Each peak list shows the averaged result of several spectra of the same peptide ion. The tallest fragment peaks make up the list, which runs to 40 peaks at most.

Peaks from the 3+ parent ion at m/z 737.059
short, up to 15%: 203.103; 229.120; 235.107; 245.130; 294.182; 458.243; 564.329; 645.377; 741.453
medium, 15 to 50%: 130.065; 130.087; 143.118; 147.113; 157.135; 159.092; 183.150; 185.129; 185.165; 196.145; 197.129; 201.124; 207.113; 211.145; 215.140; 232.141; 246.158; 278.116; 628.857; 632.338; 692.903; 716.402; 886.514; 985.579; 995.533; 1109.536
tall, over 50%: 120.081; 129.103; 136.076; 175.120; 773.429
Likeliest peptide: YNIDTFGLNAV[Oxidation]VIGASNIVGR (prob. 90%)
Modified residues: oxidation on V11
Formula: C98H157N27O31
Monoisotopic mass: 2208.1539 Da
Backbone bonds with an ion: 9 of 20
Source protein: Bifunctional protein FolD (folD, P24186)
Species: Escherichia coli
Annotated peaks:
ion	m/z
F immonium	120.081
Y immonium	136.076
y8	773.429
y1	175.120
y9	886.514
y10	985.579
int(ID-28)	201.124
y7	716.402
int(V[Oxidation]V)	215.140
b10	1109.536
y2	232.141
b2	278.116
int(ID)	229.120
y6	645.377

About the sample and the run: Biological source: Escherichia coli. The spectra were recorded with HCD fragmentation.